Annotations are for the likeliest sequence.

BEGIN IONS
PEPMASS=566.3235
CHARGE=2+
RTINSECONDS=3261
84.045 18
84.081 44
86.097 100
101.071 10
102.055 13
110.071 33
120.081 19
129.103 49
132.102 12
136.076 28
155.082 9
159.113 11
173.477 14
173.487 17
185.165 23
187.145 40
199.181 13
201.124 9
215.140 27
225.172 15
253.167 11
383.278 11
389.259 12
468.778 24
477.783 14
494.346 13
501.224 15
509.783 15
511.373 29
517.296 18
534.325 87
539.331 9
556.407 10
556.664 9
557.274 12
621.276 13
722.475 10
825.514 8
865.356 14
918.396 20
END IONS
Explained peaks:
ion	m/z
y1+	132.102
y6+	621.276
b3+	383.278
b4+	511.373
b7+	722.475
y6-CH4SO+	557.274
b2-NH3+	253.167
b4-NH3+	494.346
precursor-CH4SO++	534.325
imm(K-NH3)	84.081
imm(L/I)	86.097
Best candidate: RLLKPGGM[Oxidation]ML
P(correct): 55%
Next best: RLLKPGGMM[Oxidation]L (prob. 35%)
Measured neutral mass: 1130.632 Da

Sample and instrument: The origin of the sample is Homo sapiens. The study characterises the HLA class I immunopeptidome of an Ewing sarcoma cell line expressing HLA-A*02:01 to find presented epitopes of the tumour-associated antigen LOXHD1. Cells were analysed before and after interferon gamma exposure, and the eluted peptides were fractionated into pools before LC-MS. Recorded for this sample: run type: fraction series; strain: SK-N-MC expressing HLA-A*02:01; material: cells; health: Ewing sarcoma; treatment: interferon gamma; dose: 100 IU/mL; time: 24 h; extract: HLA class I peptides (bb7.2 immunoprecipitation); fraction: 4. The peptides went into the measurement without being digested by a protease. Recorded with HCD fragmentation (instrument: Orbitrap Fusion).